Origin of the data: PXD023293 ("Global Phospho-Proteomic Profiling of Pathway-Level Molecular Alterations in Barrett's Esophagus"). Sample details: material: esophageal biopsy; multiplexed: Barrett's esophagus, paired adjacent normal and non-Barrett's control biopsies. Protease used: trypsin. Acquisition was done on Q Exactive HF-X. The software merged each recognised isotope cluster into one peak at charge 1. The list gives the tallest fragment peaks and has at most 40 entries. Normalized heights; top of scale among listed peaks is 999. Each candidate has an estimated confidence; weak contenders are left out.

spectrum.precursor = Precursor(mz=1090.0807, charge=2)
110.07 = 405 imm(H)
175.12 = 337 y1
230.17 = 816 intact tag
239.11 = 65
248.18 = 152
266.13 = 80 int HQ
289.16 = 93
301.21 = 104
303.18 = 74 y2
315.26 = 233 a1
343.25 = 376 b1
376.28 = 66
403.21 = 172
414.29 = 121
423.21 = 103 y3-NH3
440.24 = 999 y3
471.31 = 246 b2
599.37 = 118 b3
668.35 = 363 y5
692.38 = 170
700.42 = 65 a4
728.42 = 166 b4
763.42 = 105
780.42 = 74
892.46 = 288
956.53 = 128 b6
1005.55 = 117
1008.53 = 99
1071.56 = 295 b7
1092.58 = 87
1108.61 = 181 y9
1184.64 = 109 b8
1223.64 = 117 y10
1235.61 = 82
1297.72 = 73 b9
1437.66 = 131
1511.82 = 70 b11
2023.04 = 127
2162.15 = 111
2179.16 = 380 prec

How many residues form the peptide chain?
Residue count: 16.

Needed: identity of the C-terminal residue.
The residue is arginine (R).

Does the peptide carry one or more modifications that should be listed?
Yes, this peptide carries a TMT 6/10/11-plex tag on the N-terminus.

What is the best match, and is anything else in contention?
[TMT6plex]-LQQELDDLLVDLDHQR - confident

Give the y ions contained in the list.
y1, y2, y3, y5, y9 and y10.

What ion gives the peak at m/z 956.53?
The ion observed at m/z 956.53 is b6. It represents the first 6 residues (LQQELD), charge 1+.

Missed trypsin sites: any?
The peptide contains none.

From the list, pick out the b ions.
b1, b2, b3, b4, b6, b7, b8, b9 and b11.